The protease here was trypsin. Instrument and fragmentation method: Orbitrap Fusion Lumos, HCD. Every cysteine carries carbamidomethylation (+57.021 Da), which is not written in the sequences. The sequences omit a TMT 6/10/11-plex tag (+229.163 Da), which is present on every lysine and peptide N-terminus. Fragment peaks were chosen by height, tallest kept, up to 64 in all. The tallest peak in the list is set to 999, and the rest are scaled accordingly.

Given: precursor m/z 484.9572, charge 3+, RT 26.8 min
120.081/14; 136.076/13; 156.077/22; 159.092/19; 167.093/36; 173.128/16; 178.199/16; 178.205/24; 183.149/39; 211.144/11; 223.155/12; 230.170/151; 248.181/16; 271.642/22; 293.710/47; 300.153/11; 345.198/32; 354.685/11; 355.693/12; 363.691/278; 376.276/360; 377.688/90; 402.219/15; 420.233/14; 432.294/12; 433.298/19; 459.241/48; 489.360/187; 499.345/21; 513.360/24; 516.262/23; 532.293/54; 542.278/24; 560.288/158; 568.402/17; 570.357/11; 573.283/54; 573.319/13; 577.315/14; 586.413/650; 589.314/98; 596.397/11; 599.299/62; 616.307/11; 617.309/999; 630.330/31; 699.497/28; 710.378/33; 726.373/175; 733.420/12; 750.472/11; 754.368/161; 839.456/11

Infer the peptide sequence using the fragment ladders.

With a charge of 3+, the precursor at m/z 484.9572 amounts to 1451.850 Da as a neutral molecule.

y series (read from the C-terminus; start 19.018, water plus a proton):
y1 376.276: +357.258 = K(+229.16)
y2 489.360: +113.084 = L/I
y3 586.413: +97.053 = P
y4 699.497: +113.084 = L/I
What is left from the last y ion to MH+: 753.36 = a gap of unknown composition

b ions in order from the N-terminus, measured from a proton (1.007):
b1 345.198: +344.191 = D with the terminal +229.16
b2 402.219: +57.021 = G
b3 459.241: +57.022 = G
b4 560.288: +101.047 = T
b5 617.309: +57.021 = G
b6 754.368: +137.059 = H

Peptide match DGGTGHIPLK; calc. mass 1451.850 Da. Caveat: nothing in these steps tells L from I.

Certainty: very high
Ions assigned:
int IP-CO 183.149
int IP 211.144
whole tag 230.170
y3++ 293.710
b1 345.198
y1 376.276
b6++ 377.688
b2 402.219
b3 459.241
y2 489.360
a4 532.293
b4-H2O 542.278
b4 560.288
y3-H2O 568.402
y3 586.413
a5 589.314
b5-H2O 599.299
b5 617.309
y4 699.497
a6 726.373
b6 754.368